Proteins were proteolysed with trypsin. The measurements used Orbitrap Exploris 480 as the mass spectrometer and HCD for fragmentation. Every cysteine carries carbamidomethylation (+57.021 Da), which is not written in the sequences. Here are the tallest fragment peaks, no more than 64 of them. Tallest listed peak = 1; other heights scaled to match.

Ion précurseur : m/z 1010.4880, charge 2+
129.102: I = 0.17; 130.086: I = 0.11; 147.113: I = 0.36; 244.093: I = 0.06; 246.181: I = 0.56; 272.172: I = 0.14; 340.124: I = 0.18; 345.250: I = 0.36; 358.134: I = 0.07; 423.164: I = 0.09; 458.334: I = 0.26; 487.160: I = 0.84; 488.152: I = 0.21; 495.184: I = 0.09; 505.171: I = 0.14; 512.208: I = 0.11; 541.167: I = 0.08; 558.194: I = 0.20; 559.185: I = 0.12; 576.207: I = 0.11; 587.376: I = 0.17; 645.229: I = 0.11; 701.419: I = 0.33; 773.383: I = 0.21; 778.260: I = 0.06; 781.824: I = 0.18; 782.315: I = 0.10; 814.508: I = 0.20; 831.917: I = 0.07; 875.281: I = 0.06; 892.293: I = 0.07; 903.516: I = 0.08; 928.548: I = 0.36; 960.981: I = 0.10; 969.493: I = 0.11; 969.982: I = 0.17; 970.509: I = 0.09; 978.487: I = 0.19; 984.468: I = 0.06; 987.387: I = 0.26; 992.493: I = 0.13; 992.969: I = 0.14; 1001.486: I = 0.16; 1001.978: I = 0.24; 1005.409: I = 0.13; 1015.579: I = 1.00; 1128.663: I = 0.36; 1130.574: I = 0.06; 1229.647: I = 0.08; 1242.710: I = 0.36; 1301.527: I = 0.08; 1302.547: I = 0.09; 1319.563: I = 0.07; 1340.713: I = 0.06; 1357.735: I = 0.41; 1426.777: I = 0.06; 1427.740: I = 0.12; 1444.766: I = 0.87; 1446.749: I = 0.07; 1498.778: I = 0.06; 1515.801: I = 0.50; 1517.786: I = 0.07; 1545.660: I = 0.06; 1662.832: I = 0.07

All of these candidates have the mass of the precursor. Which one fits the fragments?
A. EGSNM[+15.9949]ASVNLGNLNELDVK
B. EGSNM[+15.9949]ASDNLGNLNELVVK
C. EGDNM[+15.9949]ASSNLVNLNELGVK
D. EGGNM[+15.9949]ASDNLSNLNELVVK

EGGNM[+15.9949]ASDNLSNLNELVVK, candidate D. Looking at matched b and y ions, we get 2 for A, 9 for B, 2 for C and 22 for D.

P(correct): 99%
Peak assignments: 147.113 y1 | 246.181 y2 | 345.250 y3 | 458.334 y4 | 587.376 y5 | 701.419 y6 | 814.508 y7 | 928.548 y8 | 1015.579 y9 | 1128.663 y10 | 1242.710 y11 | 1357.735 y12 | 1444.766 y13 | 1515.801 y14 | 1662.832 y15 | 831.917 y15²⁺ | 244.093 b3 | 358.134 b4 | 505.171 b5 | 576.207 b6 | 778.260 b8 | 1319.563 b13 | 129.102 y1-H2O | 130.086 y1-NH3 | 1340.713 y12-NH3 | 1427.740 y13-NH3 | 1498.778 y14-NH3 | 340.124 b4-H2O | 487.160 b5-H2O | 512.208 b6-CH4SO | 558.194 b6-H2O | 559.185 b6-NH3 | 645.229 b7-H2O | 875.281 b9-NH3 | 987.387 b10-H2O | 978.487 precursor-CH4SO²⁺ | 1001.486 precursor-H2O²⁺ | 1001.978 precursor-NH3²⁺